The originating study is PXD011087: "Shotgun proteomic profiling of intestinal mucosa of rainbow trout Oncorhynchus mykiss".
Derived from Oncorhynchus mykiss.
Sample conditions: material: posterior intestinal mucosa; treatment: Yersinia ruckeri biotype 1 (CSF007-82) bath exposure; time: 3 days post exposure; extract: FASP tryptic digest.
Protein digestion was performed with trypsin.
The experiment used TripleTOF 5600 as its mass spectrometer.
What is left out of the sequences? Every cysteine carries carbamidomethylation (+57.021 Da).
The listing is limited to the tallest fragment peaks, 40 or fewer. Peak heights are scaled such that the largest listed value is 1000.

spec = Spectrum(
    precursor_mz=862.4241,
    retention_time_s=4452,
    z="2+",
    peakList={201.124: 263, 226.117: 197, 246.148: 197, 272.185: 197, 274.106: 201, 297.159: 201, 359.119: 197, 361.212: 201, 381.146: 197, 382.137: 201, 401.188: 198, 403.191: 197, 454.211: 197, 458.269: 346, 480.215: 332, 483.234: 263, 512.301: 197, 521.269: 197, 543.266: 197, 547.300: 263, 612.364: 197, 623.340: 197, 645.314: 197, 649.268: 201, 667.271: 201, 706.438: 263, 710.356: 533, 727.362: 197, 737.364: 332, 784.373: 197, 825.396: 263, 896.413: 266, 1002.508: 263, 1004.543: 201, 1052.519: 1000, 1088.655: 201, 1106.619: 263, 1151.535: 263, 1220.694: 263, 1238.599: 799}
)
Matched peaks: {"y(3) +VSR": 361.212, "y(4) +W": 547.300, "y(5) +Y": 710.356, "y(6) +D": 825.396, "y(7) +A": 896.413, "y(9) +GV": 1052.519, "y(10) +W": 1238.599, "b(3) +GSE": 274.106}
Putative peptide: GSEVIWGVADYWVSR
Chance of being right: 99%
Calculated monoisotopic mass: 1722.8366 Da
Precursor mass error: -1.7 ppm
Intensity explained: 33%
Backbone bonds with an ion: 8 of 14
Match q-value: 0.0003
Neutral mass: 1722.834 Da